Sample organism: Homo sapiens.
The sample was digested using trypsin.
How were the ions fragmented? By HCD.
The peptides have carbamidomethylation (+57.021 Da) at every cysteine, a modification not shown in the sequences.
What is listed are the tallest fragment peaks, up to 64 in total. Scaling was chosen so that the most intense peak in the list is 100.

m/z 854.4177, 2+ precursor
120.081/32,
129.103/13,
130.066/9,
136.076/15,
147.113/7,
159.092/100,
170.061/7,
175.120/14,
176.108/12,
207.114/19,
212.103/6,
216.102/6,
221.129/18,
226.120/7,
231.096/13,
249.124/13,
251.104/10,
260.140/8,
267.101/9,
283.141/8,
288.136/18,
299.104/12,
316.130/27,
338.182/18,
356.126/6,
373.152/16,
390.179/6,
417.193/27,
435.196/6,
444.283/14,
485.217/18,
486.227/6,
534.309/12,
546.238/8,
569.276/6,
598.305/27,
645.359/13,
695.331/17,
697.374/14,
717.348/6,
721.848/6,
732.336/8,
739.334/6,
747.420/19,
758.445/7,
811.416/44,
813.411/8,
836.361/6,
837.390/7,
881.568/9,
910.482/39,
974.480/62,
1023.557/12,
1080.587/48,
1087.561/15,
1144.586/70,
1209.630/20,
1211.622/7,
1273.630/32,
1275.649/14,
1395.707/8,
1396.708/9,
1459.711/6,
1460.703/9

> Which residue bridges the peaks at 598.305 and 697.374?
The peaks are 99.069 apart, matching valine (V) with residue mass 99.068.

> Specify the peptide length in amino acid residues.
It contains 13 residues.

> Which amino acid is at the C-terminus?
Residue: arginine (R).

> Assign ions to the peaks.
y1 +R	175.120
y2 +Y	338.182
y3 +M[+15.9949]	485.217
y4 +L	598.305
y5 +V	697.374
y6 +N	811.416
y7 +Y	974.480
y8 +L	1087.561
y9 +G	1144.586
y10 +E	1273.630
y11 +W	1459.711
b2 +FT	249.124
y4-CH4SO	534.309
y6-CH4SO	747.420
y7-CH4SO	910.482
y9-CH4SO	1080.587
y10-CH4SO	1209.630
y11-CH4SO	1395.707
y11-NH3 2+	721.848
b3-H2O	417.193
b4-H2O	546.238
a2	221.129
int(TW-CO)	260.140
int(TW)	288.136
int(WE)	316.130
int(WEG)	373.152
imm(F)	120.081
imm(Y)	136.076
imm(W)	159.092
y11-CH4SO 13C	1396.708
y11 13C	1460.703

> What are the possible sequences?
FTWEGLYNVLM[+15.9949]YR (0.99)